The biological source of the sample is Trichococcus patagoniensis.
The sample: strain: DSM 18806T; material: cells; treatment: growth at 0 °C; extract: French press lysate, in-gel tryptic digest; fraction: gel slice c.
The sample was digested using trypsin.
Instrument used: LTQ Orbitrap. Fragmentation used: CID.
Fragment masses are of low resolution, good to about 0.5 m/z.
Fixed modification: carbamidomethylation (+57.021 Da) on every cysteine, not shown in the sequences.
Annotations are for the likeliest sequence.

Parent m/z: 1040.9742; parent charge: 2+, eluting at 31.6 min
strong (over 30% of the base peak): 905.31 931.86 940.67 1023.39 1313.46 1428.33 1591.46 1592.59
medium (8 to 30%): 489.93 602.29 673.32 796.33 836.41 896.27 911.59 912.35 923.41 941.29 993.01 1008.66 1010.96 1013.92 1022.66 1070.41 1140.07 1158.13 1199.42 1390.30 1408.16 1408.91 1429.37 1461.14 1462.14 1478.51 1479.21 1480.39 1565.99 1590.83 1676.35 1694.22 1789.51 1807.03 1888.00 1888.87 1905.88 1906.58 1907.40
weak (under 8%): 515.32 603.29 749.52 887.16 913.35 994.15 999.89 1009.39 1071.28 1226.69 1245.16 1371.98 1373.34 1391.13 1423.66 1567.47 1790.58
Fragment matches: 489.93 = b4, 515.32 = y4, 602.29 = y5, 603.29 = y5 iso1, 673.32 = y6, 796.33 = y13^2+, 836.41 = y7, 896.27 = y14-18^2+, 905.31 = y14^2+, 923.41 = y8, 931.86 = y15-18^2+, 940.67 = y15^2+, 1070.41 = y9, 1071.28 = y9 iso1, 1158.13 = b9, 1199.42 = y10, 1245.16 = b10, 1313.46 = y11, 1390.30 = b11-18, 1391.13 = b11-18 iso1, 1408.16 = b11, 1428.33 = y12, 1429.37 = y12 iso1, 1479.21 = b12, 1480.39 = b12 iso1, 1591.46 = y13, 1592.59 = y13 iso1, 1789.51 = b15-18, 1906.58 = b16, 1907.40 = b16 iso1
What it could be:
1) TVAW[Dioxidation]YDNEM[Oxidation]SYASQLVR, 90%
PTMs: dioxidation on W4 and oxidation on M9
Matched intensity: 63%
Cleavages seen: 13 of 16
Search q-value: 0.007
From protein: Glyceraldehyde-3-phosphate dehydrogenase (C8U37_105161, A0A2T5IN64)
Location: 309-325
Taxon: Trichococcus patagoniensis
Precursor neutral mass: 2079.934 Da
Order taken from the database: T1-V2, Q14-V16